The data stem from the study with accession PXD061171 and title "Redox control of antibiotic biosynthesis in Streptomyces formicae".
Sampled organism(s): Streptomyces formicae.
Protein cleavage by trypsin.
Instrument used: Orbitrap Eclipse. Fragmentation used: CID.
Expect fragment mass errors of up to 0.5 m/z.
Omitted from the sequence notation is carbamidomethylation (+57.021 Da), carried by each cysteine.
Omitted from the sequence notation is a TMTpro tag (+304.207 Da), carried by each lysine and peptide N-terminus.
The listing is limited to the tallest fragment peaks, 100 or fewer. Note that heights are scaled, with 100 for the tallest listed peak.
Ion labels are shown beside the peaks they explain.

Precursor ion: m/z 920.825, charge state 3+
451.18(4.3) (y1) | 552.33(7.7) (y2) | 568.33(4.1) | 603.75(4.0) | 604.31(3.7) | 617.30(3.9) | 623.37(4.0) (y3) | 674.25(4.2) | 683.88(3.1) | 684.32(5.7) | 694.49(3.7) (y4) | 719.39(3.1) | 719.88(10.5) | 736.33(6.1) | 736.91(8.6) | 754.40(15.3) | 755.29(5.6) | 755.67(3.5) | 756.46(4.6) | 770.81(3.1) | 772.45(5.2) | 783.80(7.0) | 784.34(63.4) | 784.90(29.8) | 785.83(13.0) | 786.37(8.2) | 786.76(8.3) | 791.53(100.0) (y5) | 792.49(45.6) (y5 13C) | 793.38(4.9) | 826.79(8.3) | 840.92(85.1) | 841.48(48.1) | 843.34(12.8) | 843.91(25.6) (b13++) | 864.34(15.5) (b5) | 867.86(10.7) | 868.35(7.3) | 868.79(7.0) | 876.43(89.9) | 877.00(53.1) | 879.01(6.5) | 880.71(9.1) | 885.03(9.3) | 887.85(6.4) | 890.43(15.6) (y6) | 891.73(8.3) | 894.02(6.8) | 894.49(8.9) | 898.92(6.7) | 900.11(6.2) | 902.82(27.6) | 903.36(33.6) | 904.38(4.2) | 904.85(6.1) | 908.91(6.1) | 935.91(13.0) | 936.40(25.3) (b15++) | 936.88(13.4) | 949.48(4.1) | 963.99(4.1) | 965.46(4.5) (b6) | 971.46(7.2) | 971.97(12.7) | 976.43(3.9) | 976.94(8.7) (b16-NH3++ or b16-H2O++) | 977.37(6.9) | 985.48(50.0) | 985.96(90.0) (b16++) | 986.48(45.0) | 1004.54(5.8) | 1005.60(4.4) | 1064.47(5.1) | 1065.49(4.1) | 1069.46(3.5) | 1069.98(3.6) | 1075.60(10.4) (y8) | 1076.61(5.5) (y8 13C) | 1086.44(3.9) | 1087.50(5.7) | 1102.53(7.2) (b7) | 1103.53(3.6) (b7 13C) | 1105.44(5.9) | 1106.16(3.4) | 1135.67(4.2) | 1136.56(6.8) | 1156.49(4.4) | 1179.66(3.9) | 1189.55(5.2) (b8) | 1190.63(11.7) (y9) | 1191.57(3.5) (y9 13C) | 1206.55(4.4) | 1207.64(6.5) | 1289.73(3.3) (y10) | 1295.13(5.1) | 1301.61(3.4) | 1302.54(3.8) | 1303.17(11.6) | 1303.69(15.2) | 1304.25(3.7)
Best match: VTTEETHSGPQVDANVPAATK
Confidence in the match: 0.99
Modified residues: only the fixed ones
Formula: C106[13C]14H196N28[15N]4O41
Species: Streptomyces formicae
Neutral mass: 2759.453 Da
Order not shown by the fragments: V1-E5, G9-Q11, A14-N15